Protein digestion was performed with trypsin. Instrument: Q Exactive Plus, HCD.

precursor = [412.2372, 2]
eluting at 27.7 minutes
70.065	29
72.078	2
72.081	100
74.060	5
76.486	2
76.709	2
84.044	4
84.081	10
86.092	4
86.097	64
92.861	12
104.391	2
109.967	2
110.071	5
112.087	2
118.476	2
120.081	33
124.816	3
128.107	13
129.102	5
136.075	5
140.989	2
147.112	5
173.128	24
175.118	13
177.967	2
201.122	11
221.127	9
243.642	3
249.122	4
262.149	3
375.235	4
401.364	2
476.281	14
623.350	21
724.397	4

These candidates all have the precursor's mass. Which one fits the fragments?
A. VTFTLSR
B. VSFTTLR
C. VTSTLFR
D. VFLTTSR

A (VTFTLSR). Looking at matched b and y ions, we get 7 for A, 2 for B, 4 for C and 3 for D.

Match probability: 0.99
Annotated peaks:
- 175.118: y1+
- 262.149: y2+
- 375.235: y3+
- 476.281: y4+
- 623.350: y5+
- 724.397: y6+
- 201.122: b2+
- 173.128: a2+
- 221.127: int(TF-CO)
- 249.122: int(TF)
- 72.081: immonium V
- 74.060: immonium T
- 86.097: immonium L/I
- 112.087: immonium R-NH3
- 120.081: immonium F